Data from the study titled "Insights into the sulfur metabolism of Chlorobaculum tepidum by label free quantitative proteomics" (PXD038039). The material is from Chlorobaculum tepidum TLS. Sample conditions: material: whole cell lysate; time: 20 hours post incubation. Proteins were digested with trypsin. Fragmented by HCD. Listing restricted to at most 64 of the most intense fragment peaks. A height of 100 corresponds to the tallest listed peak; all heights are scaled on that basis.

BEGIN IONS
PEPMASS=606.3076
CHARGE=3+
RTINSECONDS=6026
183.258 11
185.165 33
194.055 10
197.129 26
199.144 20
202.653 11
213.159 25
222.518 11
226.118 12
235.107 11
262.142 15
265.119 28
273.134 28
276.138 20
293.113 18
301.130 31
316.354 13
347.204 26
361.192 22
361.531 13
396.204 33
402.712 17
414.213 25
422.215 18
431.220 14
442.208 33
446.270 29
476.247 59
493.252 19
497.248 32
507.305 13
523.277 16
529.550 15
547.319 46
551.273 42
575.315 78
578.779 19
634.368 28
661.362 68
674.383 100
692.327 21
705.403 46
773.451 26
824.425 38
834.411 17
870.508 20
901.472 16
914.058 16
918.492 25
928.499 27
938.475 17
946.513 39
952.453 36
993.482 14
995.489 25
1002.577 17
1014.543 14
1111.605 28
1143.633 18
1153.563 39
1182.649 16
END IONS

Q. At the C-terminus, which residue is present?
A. R, arginine.

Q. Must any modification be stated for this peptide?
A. No modification to report.

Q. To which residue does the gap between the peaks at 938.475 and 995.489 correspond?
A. That is a gap of 57.014, so it matches glycine (G) (residue mass 57.021).

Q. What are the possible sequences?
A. {"HYLHLGTGNYNTVTAR": "99%"}

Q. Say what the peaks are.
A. y3+ = 347.204, y4+ = 446.270, y5+ = 547.319, y6+ = 661.362, y7+ = 824.425, y8+ = 938.475, y9+ = 995.489, y11+ = 1153.563, b2+ = 301.130, b3+ = 414.213, b4+ = 551.273, b4++ = 276.138, b6++ = 361.192, b9+ = 993.482, b9++ = 497.248, b10++ = 578.779, b3-H2O+ = 396.204, b7-H2O++ = 402.712, b8-H2O++ = 431.220, a2+ = 273.134, a4+ = 523.277
Apparently also in the isolation window: VLAGGHVAPGSPVVVVSDR (3+, m/z 606.01): b2+ = 213.159, y4+ = 476.247, y5+ = 575.315, b7+ = 634.368, y6+ = 674.383, b8+ = 705.403, y7+ = 773.451, y8+ = 870.508, b11+ = 946.513, y11+ = 1111.605, y12+ = 1182.649